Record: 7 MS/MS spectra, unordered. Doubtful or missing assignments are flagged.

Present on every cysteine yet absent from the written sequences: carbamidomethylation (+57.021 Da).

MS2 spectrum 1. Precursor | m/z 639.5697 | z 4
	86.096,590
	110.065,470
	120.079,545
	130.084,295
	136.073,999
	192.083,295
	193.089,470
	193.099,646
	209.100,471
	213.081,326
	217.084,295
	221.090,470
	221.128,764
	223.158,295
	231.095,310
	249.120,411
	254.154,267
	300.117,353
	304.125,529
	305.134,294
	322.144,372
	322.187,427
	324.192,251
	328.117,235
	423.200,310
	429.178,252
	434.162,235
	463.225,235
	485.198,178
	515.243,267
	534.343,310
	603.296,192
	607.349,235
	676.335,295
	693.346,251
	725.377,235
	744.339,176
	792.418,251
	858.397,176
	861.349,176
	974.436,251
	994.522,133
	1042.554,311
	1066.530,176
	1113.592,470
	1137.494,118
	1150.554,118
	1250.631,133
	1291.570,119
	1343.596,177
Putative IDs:
1. GYTFVSETDTEVIAHLVNW(+3.99)ELK	unlikely
Assignments: 86.096 imm(L/I) | 120.079 imm(F) | 130.084 y1-NH3 | 136.073 imm(Y) | 221.090 b2 | 304.125 b3-H2O | 434.162 internal NW(+3.99)E | 693.346 y5 | 792.418 y6 | 1042.554 y8 | 1113.592 y9

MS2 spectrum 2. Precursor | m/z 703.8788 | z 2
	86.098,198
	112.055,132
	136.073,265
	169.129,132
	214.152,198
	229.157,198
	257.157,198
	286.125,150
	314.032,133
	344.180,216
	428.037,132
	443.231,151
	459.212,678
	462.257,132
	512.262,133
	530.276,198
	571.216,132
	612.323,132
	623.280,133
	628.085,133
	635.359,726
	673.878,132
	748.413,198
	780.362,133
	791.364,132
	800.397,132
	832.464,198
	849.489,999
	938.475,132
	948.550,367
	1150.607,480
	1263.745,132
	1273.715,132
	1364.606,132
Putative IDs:
1. (+28.03)-DLSDVTLGQFAGK(+28.03)	unlikely
Assignments: 86.098 imm(L/I) | 229.157 a2 | 344.180 b3 | 459.212 b4 | 635.359 y6 | 832.464 y8-NH3 | 849.489 y8 | 948.550 y9 | 1150.607 y11

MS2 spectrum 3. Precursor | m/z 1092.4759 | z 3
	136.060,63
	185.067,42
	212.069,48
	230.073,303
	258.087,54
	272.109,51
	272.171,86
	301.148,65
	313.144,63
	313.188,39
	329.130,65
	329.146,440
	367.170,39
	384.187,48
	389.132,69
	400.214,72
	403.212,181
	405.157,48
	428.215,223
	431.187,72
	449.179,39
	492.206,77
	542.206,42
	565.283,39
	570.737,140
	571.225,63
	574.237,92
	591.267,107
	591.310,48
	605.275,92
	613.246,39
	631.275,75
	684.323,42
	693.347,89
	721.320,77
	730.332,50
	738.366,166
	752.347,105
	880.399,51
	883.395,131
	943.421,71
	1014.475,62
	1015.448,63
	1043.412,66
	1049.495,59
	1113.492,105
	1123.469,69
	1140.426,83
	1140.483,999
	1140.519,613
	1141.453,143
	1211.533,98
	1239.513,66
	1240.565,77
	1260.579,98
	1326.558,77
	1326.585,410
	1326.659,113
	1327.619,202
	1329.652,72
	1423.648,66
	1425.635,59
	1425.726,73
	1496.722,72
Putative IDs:
1. DNVVYFPNTAS(+79.97)CGTATAVSVPCMFSDMPR at M+1	possible
2. DNVVYFPNT(+79.97)ASCGTATAVSVPCMFSDMPR at M+1	unlikely
3. DNVVYFPNTASCGTAT(+79.97)AVSVPCMFSDMPR at M+1	unlikely
4. DNVVYFPNTASCGT(+79.97)ATAVSVPCMFSDMPR at M+1	unlikely
The site of the modification is ambiguous.
Assignments (best match): 212.069 b2-H2O | 230.073 b2 | 272.171 y2 | 301.148 a3 | 313.188 internal NVV | 329.146 b3 | 384.187 internal PNTA | 389.132 internal PCM | 403.212 y3 | 428.215 b4 | 570.737 y9(2+) | 591.267 b5 | 605.275 y5 | 721.320 b6-NH3 | 752.347 y6 | 883.395 y7 | 1043.412 y8 | 1140.483 y9 | 1239.513 y10 | 1326.558 y11 | 1425.635 y12

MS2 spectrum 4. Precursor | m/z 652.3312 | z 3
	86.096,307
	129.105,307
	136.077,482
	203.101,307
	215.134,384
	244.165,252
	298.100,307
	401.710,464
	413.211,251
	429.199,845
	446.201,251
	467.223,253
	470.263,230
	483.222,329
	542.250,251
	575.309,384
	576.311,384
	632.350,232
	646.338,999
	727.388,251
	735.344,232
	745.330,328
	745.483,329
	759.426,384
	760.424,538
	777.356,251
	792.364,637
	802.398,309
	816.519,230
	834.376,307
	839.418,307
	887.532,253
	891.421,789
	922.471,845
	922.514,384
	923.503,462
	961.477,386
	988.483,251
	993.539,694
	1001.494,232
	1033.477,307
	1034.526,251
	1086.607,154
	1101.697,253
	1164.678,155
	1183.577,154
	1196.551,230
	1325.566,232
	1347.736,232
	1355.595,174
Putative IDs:
1. VQN(+0.98)ASYQVAAYLADEIAK	unlikely
2. VQ(+0.98)NASYQVAAYLADEIAK	unlikely
3. VQNASYQ(+0.98)VAAYLADEIAK	unlikely
The site of the modification is ambiguous.
Assignments (best match): 86.096 imm(L/I) | 136.077 imm(Y) | 429.199 internal LADE | 483.222 b5-H2O | 575.309 y5 | 646.338 y6 | 759.426 y7 | 792.364 b7 | 891.421 b8 | 922.471 y8 | 993.539 y9 | 1033.477 b10 | 1196.551 b11

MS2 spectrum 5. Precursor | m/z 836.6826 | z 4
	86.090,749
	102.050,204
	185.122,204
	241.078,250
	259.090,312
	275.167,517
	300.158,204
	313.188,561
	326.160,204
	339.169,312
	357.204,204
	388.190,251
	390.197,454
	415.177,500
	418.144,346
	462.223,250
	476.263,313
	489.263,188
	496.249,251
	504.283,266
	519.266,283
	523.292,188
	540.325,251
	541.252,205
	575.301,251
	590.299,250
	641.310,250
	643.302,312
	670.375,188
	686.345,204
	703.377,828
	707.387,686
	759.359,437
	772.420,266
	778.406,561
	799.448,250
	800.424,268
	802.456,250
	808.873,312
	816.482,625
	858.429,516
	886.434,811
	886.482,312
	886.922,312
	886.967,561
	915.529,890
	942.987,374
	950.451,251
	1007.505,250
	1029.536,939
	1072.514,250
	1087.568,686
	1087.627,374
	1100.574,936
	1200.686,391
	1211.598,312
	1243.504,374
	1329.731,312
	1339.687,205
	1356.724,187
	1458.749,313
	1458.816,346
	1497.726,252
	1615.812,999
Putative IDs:
1. IAQVQYLVDGLEEIGVVCQQAGGHAAFVDAGK at M+1	likely
2. IAQVQYLVDGLEEIGVVCQ(+0.98)QAGGHAAFVDAGK	unlikely
3. IAQVQYLVDGLEEIGVVCQQ(+0.98)AGGHAAFVDAGK	unlikely
Assignments (best match): 275.167 y3 | 300.158 internal GLE | 313.188 b3 | 390.197 y4 | 489.263 y5 | 504.283 internal VQYL | 523.292 b5-NH3 | 540.325 b5 | 686.345 b6-NH3 | 703.377 b6 | 778.406 y8 | 799.448 b7-NH3 | 886.434 y18(2+) | 915.529 b8 | 942.987 y19(2+) | 1007.505 y20(2+) | 1087.568 b10 | 1200.686 b11 | 1211.598 y13-NH3 | 1329.731 b12 | 1458.749 b13

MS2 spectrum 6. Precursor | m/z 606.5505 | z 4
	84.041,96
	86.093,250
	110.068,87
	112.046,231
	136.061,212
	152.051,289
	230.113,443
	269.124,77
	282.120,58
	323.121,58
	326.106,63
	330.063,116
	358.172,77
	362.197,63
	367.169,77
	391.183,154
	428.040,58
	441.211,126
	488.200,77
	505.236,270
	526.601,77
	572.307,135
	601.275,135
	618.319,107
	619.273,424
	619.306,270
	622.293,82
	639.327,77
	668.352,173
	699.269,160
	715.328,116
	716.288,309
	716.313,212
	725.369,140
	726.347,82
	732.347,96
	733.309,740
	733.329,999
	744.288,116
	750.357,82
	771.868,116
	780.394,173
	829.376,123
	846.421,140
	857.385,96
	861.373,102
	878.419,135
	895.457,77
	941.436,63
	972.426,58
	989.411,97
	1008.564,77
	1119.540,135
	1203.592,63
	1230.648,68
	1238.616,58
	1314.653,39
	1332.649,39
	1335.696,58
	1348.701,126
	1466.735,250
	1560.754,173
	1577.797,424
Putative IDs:
1. TQTQLQQQHLENQINNN(+0.98)SQR	possible
2. TQTQLQQQHLENQINNNSQ(+0.98)R	unlikely
3. TQTQLQQQHLENQIN(+0.98)NNSQR	unlikely
4. TQTQLQQQHLENQINN(+0.98)NSQR	unlikely
The site of the modification is ambiguous.
Assignments (best match): 86.093 imm(L/I) | 230.113 b2 | 358.172 internal QTQ | 367.169 y6(2+) | 441.211 b4-H2O | 488.200 y4-NH3 | 505.236 y4 | 572.307 b5 | 601.275 y5-H2O | 619.273 y5 | 668.352 b11(2+) | 715.328 y6-H2O | 716.288 y6-NH3 | 725.369 b12(2+) | 733.329 y6 | 780.394 b13-H2O(2+) | 829.376 y7-NH3 | 846.421 y7 | 1335.696 b11 | 1560.754 b13-NH3 | 1577.797 b13

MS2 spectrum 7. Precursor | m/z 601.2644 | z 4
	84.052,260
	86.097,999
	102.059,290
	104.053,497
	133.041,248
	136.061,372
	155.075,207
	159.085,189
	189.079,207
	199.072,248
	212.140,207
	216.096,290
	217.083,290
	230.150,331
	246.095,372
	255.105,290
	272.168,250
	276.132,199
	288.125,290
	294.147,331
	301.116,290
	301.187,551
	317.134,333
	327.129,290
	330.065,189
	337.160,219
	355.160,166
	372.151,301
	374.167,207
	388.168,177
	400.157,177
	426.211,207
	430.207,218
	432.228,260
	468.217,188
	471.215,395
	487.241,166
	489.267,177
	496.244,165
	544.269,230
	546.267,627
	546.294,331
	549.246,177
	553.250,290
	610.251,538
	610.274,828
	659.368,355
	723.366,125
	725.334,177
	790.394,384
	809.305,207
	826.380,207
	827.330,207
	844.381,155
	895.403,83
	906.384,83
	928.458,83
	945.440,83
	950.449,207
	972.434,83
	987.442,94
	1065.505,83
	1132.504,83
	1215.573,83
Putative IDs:
1. N(+0.98)GQAVGTNTIGSSEACMLGGMAM(+15.99)K	likely
2. N(+0.98)GQAVGTNTIGSSEACMLGGM(+15.99)AMK	unlikely
The site of the modification is ambiguous.
Assignments (best match): 86.097 imm(L/I) | 104.053 imm(M) | 230.150 y2-CH4SO | 294.147 y2 | 301.116 b3 | 301.187 y3-CH4SO | 372.151 b4 | 374.167 internal GTNT | 432.228 y4-CH4SO | 471.215 b5 | 553.250 y5 | 610.274 y6 | 723.366 y7 | 725.334 b8-H2O | 790.394 y8-CH4SO | 826.380 b9-H2O | 844.381 b9

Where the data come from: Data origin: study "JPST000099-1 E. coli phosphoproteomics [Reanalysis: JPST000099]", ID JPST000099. The sample under study is from Escherichia coli. Proteins were proteolysed with trypsin. Analysis was carried out on TripleTOF 5600.